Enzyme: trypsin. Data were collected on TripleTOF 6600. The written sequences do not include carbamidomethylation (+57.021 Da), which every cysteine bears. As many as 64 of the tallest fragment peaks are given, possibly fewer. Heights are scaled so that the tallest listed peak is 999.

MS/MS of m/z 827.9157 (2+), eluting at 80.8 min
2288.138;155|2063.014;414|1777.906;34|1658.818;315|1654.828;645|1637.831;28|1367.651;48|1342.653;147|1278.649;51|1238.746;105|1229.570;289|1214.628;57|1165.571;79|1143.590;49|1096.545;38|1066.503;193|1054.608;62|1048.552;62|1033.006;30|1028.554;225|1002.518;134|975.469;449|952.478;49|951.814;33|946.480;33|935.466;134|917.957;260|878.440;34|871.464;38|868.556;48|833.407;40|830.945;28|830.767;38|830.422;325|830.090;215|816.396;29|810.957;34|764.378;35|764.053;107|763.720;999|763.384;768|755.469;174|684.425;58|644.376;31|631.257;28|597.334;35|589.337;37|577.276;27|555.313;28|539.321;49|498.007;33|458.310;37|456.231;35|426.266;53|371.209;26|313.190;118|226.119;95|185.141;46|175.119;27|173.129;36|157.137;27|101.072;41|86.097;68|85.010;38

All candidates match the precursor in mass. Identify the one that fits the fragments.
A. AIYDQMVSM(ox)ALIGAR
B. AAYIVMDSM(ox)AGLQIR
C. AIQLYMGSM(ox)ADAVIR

Answer: C
Matched b and y fragment ions: 1 for A, 3 for B and 12 for C.

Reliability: confident
Interpreted peaks:
parent+ 1654.83
y11+ 1229.57
y10+ 1066.50
y12+ 1342.65
y9+ 935.47
b3+ 313.19
y11-CH4SO+ 1165.57
immonium L/I 86.10
b4+ 426.27
y12-CH4SO+ 1278.65
b13+ 1367.65
immonium Q 101.07
y9-CH4SO+ 871.46
b5+ 589.34
y4+ 458.31
y8+ 878.44
y6+ 644.38
y1+ 175.12